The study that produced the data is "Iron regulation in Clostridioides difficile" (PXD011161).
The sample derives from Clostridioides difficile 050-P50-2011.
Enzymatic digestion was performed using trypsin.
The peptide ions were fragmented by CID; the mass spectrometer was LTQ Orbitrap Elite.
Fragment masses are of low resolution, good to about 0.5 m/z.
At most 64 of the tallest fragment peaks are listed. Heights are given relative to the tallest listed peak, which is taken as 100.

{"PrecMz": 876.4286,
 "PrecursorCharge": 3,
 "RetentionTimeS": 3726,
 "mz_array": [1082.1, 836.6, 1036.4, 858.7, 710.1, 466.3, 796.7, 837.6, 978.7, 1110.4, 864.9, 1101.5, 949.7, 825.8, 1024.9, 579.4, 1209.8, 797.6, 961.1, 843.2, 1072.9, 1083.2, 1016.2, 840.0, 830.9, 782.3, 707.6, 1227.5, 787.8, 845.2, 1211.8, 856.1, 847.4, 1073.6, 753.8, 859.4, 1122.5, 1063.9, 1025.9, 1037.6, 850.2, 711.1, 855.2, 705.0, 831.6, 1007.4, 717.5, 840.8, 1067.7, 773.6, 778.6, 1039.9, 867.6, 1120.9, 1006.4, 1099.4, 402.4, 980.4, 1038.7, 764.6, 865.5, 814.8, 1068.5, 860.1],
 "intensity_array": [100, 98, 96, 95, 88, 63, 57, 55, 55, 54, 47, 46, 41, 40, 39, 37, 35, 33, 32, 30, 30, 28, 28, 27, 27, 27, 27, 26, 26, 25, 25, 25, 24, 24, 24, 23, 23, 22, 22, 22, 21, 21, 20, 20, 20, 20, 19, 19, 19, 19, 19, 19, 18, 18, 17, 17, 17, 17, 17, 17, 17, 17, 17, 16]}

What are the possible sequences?
1. TSEIYRDIGSSPDGLSIEQIGSM[Oxidation]R: very strong

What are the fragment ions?
466.3 → y(4)
579.4 → y(5)
707.6 → y(6)
710.1 → y(13)^2
753.8 → y(14)^2
796.7 → b(15)^2
825.8 → y(16)^2
836.6 → y(7)
837.6 → y(7) isotope
840.0 → b(16)^2
843.2 → y(23)^3
865.5 → b(7)
949.7 → y(8)
961.1 → b(18)^2
978.7 → b(8)
1016.2 → b(19)-H2O^2
1024.9 → b(19)^2
1072.9 → b(20)-H2O^2
1099.4 → y(20)^2
1110.4 → b(21)^2
1209.8 → b(11)
1227.5 → b(23)^2

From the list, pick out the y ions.
y4, y5, y6, y7, y8, y13, y14, y16, y20 and y23.